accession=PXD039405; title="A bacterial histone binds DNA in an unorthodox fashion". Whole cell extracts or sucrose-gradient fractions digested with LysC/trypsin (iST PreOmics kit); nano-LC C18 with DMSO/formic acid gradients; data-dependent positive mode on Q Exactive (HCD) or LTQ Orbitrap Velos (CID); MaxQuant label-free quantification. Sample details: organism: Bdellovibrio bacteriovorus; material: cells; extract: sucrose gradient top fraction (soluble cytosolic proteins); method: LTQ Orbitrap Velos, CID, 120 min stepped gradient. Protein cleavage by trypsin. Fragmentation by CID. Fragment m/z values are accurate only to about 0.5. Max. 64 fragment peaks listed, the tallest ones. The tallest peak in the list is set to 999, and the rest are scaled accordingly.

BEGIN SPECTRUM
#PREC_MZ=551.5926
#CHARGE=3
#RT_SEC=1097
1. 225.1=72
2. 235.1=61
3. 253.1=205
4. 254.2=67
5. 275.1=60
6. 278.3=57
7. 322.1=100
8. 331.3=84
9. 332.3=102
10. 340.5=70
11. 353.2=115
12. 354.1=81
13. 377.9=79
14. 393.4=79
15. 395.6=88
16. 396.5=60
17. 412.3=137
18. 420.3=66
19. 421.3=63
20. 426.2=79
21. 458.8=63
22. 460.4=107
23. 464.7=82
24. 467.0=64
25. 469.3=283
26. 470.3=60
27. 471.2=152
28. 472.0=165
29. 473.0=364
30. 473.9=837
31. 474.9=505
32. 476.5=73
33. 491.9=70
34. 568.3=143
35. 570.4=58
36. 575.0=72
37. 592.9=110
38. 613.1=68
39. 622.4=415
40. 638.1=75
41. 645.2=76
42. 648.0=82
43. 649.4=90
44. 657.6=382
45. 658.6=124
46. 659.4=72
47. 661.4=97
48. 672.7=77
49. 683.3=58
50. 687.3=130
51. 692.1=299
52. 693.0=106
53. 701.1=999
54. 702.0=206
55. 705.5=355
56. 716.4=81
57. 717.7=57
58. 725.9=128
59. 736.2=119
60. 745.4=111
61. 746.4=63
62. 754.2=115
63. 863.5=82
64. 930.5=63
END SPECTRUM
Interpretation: DHSAHNQSAHVHGAGK (confidence 99%)
Chemical formula: C67H101N27O23 | Calculated mass: 1651.7564 Da | Intensity explained: 39% | Bonds covered: 9 of 15 | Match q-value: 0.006 | From protein: DUF2796 domain-containing protein (Bd1110, Q6MNX0) | Taxon: Bdellovibrio bacteriovorus | Observed mass: 1651.756 Da | Order not fixed by the main ion series: D1-H2, A4-Q7, S8-A9, A14-G15
Peak identities: 225.1 = a_2, 253.1 = b_2, 322.1 = b_3-H2O, 332.3 = y_4, 395.6 = b_7^2 or b_11^3, 460.4 = b_13^3, 469.3 = y_5, 470.3 = y_5+i, 568.3 = y_6, 592.9 = b_11^2, 645.2 = b_6-NH3, 657.6 = y_13^2, 661.4 = b_12^2, 687.3 = y_7-H2O, 701.1 = y_14^2, 705.5 = y_7, 716.4 = b_14-H2O^2, 754.2 = b_15^2, 863.5 = y_9, 930.5 = b_9-H2O